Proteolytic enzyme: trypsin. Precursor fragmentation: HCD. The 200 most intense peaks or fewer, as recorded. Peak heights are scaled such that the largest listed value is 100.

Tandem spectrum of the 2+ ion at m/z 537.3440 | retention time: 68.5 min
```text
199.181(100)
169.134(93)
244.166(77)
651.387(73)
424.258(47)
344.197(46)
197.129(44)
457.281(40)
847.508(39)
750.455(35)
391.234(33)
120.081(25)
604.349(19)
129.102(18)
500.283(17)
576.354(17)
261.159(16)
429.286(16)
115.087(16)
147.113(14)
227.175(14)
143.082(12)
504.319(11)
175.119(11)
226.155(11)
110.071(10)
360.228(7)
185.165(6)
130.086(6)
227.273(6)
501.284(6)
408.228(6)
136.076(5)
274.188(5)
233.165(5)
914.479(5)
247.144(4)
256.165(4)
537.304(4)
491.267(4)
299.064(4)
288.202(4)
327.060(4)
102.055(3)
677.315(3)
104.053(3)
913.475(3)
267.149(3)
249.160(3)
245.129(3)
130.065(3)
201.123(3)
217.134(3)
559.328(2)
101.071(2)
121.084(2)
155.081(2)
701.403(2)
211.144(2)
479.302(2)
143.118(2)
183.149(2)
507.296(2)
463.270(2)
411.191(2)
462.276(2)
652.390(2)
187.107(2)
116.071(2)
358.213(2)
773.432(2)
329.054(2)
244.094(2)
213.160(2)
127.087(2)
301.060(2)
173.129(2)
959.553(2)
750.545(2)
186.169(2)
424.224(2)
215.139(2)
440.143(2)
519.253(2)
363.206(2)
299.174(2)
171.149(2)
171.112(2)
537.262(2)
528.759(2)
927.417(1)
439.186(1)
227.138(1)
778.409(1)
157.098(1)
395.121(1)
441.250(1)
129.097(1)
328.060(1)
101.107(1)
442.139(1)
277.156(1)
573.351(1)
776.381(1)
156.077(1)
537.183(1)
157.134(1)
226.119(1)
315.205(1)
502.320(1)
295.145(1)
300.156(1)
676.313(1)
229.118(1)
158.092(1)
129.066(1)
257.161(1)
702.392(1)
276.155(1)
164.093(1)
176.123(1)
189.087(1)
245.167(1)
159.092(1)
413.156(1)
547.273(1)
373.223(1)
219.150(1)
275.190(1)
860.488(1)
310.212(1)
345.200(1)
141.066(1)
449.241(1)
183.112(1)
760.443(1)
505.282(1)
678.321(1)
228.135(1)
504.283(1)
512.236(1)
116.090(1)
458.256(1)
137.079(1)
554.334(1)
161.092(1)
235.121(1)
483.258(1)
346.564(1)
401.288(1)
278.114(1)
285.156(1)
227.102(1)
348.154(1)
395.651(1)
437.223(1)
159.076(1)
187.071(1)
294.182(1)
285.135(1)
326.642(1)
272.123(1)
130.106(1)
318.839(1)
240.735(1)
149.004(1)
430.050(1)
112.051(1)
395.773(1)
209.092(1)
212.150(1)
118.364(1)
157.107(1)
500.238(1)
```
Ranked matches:
- LIPVFLFPK - secure, 99%
PTMs: none
Calculated mass: 1072.6685 Da
Precursor error: +4.6 ppm
Share of listed intensity explained: 72%
Bond coverage: 7 of 8
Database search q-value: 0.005
Annotated peaks:
147.113: y1
244.166: y2
391.234: y3
504.319: y4
651.387: y5
750.455: y6
847.508: y7
424.258: y7(2+)
227.175: b2
129.102: y1-H2O
130.086: y1-NH3
226.155: y2-H2O
227.138: y2-NH3
373.223: y3-H2O
199.181: a2
169.134: PV-CO internal
183.149: IP-CO internal
197.129: PV internal
211.144: IP internal
217.134: FP-CO internal
219.150: VF-CO internal
233.165: FL-CO internal
245.129: FP internal
247.144: VF internal
261.159: FL internal
310.212: IPV internal
344.197: PVF internal
358.213: LFP internal
360.228: VFL internal
408.228: FLF internal
457.281: IPVF internal
505.282: FLFP internal
507.296: VFLF internal
604.349: PVFLF internal
701.403: PVFLFP internal
101.107: immonium K
120.081: immonium F
121.084: immonium F isotope
130.106: y1-H2O isotope
212.150: IP internal isotope
245.167: y2 isotope
345.200: PVF internal isotope
652.390: y5 isotope